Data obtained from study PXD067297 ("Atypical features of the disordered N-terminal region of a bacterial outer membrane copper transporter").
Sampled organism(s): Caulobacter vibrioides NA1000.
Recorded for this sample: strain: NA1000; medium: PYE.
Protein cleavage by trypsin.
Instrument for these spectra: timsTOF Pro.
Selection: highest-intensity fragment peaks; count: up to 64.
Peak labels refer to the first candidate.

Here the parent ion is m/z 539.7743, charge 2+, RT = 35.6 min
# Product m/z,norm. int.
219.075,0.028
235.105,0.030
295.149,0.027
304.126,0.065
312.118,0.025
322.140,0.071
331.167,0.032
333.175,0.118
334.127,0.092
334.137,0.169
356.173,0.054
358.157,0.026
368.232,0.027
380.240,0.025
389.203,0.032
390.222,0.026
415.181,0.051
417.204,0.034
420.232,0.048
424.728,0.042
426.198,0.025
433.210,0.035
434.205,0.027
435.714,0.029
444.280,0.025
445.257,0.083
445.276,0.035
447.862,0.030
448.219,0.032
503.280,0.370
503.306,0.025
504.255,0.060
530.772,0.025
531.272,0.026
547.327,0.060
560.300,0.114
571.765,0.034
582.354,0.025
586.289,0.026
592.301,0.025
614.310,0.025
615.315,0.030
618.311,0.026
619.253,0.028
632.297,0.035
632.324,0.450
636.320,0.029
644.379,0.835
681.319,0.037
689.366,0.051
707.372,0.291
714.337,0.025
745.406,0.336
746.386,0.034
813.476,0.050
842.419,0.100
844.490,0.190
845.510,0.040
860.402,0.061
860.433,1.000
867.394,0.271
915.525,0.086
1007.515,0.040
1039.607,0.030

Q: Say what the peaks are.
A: y3 +GEK at 333.175, y5 +GL at 503.280, y6 +E at 632.324, y7 +I at 745.406, y8 +D at 860.433, y9^2 +F at 504.255, b3 +AFD at 334.137, y6-18 at 614.310, y8-18 at 842.419, p-18^2 at 530.772, int(DIE) at 358.157, int(DIEG) at 415.181, p-18^2 iso1 at 531.272

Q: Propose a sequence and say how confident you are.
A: AFDIEGLGEK
Match probability: 99%
Next best: nothing close

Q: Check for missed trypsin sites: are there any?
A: No site was missed.

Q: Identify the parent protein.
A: DNA ligase (ligA, B8H5Y7), residues 467 to 476.